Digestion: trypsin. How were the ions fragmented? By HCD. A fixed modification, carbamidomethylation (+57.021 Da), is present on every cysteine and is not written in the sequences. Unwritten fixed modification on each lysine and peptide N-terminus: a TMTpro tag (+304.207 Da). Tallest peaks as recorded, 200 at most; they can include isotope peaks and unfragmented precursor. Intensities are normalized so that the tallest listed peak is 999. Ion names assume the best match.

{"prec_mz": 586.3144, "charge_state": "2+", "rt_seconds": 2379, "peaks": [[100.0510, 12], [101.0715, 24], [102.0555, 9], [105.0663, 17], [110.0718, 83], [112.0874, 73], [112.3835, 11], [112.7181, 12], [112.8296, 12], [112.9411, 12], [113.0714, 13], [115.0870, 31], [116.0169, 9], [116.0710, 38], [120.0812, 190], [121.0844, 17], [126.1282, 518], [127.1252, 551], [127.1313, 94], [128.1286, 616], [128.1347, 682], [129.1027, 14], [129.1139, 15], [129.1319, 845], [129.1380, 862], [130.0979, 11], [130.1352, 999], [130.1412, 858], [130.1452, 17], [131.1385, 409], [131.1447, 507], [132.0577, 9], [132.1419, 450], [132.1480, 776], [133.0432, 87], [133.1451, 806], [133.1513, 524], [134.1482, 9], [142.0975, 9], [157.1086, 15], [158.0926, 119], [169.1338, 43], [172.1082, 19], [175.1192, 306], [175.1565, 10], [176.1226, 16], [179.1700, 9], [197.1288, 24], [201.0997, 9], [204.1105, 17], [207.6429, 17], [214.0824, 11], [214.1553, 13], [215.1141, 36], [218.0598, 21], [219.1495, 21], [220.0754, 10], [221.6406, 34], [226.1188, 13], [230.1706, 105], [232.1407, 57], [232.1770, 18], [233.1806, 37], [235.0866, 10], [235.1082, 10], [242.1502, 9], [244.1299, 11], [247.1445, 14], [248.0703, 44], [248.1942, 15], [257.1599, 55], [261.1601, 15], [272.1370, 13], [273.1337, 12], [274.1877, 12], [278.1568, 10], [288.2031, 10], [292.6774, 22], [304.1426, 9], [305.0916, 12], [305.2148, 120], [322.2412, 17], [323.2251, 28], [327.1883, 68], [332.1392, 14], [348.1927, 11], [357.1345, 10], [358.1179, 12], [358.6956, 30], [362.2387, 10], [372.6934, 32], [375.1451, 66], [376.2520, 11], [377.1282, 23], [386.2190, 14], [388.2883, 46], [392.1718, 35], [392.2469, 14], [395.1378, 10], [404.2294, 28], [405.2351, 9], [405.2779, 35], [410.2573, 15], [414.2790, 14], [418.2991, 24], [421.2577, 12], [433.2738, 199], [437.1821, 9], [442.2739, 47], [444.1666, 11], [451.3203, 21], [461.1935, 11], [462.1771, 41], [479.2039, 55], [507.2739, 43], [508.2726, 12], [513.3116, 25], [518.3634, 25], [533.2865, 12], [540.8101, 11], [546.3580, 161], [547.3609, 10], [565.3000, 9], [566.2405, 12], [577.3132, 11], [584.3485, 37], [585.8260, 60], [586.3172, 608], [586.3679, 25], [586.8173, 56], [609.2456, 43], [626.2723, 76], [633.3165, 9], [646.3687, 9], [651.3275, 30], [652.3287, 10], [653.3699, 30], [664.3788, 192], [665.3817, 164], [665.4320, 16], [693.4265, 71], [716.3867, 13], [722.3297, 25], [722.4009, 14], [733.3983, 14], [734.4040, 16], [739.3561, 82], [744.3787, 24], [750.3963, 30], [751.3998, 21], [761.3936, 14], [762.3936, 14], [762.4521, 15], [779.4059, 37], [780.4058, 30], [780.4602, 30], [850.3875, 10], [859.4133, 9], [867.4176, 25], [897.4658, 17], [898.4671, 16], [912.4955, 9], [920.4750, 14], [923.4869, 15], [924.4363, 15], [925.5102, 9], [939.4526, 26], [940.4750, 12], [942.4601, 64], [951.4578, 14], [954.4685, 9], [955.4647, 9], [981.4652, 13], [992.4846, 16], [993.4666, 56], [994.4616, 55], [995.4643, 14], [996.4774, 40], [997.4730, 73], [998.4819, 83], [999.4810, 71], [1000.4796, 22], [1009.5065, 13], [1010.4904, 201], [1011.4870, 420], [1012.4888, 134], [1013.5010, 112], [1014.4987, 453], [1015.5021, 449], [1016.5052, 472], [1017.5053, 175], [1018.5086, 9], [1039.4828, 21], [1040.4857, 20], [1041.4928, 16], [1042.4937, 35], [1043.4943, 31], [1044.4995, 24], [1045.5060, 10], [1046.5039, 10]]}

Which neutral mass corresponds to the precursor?
1170.614 Da, which is the difference m/z − 1.00728 multiplied by 2.

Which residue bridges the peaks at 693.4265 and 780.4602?
Gap of 87.0337 observed, consistent with residue mass 87.0320 for serine (S).

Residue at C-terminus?
Residue: arginine (R).

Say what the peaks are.
175.1192 y1+ +R | 232.1407 y2+ +G | 392.1718 y3+ +C | 479.2039 y4+ +S | 626.2723 y5+ +F | 739.3561 y6+ +I | 433.2738 b1+ +Q | 546.3580 b2+ +I | 693.4265 b3+ +F | 780.4602 b4+ +S | 157.1086 y1-H2O+ | 158.0926 y1-NH3+ | 215.1141 y2-NH3+ | 375.1451 y3-NH3+ | 461.1935 y4-H2O+ | 462.1771 y4-NH3+ | 609.2456 y5-NH3+ | 722.3297 y6-NH3+ | 762.4521 b4-H2O+ | 405.2779 a1+ | 518.3634 a2+ | 665.4320 a3+ | 577.3132 prec-H2O++ | 586.3172 prec++ | 305.0916 int. SCG | 348.1927 int. IFS | 377.1282 int. FSC-H2O | 395.1378 int. FSC | 101.0715 imm. Q | 112.0874 imm. R-NH3 | 120.0812 imm. F | 129.1139 imm. R | 133.0432 imm. C(cam) | 305.2148 cleaved tag | 126.1282 tag reporter | 127.1252 tag reporter | 127.1313 tag reporter | 128.1286 tag reporter | 128.1347 tag reporter | 129.1319 tag reporter | 129.1380 tag reporter | 130.1352 tag reporter | 130.1412 tag reporter | 130.1452 tag reporter | 131.1385 tag reporter | 131.1447 tag reporter | 132.1419 tag reporter | 132.1480 tag reporter | 133.1451 tag reporter | 133.1513 tag reporter | 134.1482 tag reporter | 121.0844 imm. F isotope | 176.1226 y1+ isotope | 547.3609 b2+ isotope | 586.8173 prec++ isotope

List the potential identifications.
QIFSCGR
Match confidence: 0.99

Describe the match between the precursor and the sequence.
The m/z should be 586.3143 in theory, so the error is +0.2 ppm.

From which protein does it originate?
SWI/SNF-related matrix-associated actin-dependent regulator of chromatin subfamily D member 2 (SMARCD2, Q92925, Homo sapiens), residues 361 to 367.

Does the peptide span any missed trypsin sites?
None present.

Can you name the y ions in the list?
y1, y2, y3, y4, y5 and y6.